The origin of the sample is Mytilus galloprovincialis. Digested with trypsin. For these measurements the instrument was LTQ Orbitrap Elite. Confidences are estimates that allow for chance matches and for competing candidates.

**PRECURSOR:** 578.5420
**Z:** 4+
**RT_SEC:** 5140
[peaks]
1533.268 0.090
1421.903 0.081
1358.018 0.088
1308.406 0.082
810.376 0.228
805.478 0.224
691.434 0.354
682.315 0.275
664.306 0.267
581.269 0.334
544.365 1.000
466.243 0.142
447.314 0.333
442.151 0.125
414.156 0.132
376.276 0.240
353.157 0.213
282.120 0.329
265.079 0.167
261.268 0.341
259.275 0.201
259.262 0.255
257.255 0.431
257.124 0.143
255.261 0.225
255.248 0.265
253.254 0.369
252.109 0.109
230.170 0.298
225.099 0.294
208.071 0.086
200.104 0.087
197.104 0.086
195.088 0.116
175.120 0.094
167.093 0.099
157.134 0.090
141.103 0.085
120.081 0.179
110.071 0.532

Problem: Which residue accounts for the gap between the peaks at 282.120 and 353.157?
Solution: Gap of 71.037 observed, consistent with residue mass 71.037 for alanine (A).

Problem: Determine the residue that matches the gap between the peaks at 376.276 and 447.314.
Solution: Gap 71.038: alanine (A), residue mass 71.037.

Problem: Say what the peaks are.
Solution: y1 376.276, y2 447.314, y3 544.365, y4 691.434, y5 805.478, b2 225.099, b3 282.120, b4 353.157, b5 466.243, b6 581.269, b7 682.315, b9 810.376, b7-H2O 664.306, a2 197.104, internal HG-CO 167.093, internal HG 195.088, internal AGA 200.104, internal HN 252.109, internal C[Carbamidomethyl]SGH 442.151, imm. H 110.071, imm. F 120.081, intact tag 230.170

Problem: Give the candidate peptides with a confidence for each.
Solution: SHGALDTAGAAIC[Carbamidomethyl]SGHNFPAK[TMT6plex]
How sure: high

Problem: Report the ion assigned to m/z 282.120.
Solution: The signal at m/z 282.120 is annotated b3: the first 3 residues (SHG), charge 1+.

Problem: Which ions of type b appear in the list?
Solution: b2, b3, b4, b5, b6, b7 and b9.